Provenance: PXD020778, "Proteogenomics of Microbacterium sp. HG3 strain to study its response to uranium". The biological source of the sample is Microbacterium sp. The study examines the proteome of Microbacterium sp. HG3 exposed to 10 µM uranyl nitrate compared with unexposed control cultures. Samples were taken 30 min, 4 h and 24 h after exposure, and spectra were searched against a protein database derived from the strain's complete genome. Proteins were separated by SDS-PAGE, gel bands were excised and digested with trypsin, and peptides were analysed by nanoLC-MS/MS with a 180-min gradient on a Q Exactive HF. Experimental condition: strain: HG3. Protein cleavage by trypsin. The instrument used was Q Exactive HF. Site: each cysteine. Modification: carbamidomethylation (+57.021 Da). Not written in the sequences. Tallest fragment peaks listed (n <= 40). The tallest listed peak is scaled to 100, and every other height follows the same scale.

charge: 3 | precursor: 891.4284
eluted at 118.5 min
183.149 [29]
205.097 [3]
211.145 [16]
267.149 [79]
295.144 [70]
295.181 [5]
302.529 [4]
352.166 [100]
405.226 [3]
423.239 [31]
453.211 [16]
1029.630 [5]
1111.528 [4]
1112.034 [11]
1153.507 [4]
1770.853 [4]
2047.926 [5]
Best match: FFGVPIPLWYALDENGERDYDR (prob. 60%)
Measured neutral mass: 2671.263 Da
Explained peaks: 453.211 -> y3; 1111.528 -> y18^2; 295.144 -> b2; 352.166 -> b3; 267.149 -> a2; 183.149 -> int PI-CO; 205.097 -> int FG; 211.145 -> int PI